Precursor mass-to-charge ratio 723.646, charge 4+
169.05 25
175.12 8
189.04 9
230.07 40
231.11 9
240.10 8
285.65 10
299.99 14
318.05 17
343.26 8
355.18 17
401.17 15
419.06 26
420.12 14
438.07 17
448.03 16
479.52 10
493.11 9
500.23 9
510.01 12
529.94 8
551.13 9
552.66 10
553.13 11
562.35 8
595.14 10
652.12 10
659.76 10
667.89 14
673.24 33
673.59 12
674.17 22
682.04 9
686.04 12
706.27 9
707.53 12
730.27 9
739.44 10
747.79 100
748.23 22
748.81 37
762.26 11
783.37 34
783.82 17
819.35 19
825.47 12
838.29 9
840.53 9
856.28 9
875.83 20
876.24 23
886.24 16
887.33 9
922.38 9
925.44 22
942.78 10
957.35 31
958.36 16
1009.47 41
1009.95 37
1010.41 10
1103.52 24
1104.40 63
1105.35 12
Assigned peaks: 175.12 [y1 +R]; 783.37 [y15++]; 876.24 [y17++ +NA]; 925.44 [y18++ +V]; 1009.47 [y20++ +PA]; 673.59 [y20+++]; 189.04 [b2 +ST]; 318.05 [b3 +E]; 419.06 [b4 +T]; 401.17 [b4-H2O]; 747.79 [b16++ or y14++]; 819.35 [y16++ or y25-H2O+++]; 1103.52 [y22++ or b23++]
Match: STETPAVSTPAVNAAPVSLVKPSTGPTRR 0.99
PTMs: none
Elemental formula: C124H211N37O42
Bond coverage: 8 of 28
Neutral mass: 2890.555 Da
Stretches of unproven order: S1-T2, P5-T9, P10-A11, N13-A14, A15-R28

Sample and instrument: Organism(s): Cupriavidus necator H16. Cupriavidus necator was grown in bioreactors on different H2:CO2 gas ratios (1:1, 3:1, 8:1) to study single cell protein and PHB production. Cell pellets were sampled on days 0, 1 and 7 for label-free proteomics to compare protein expression across gas ratios and time. Sample conditions: strain: H16 (ATCC 17699); material: cell pellet; medium: defined minimal medium DSM 55 modified. Enzyme used for proteolysis: trypsin. Data acquired on Orbitrap Fusion Lumos. Fragment m/z values are accurate only to about 0.5.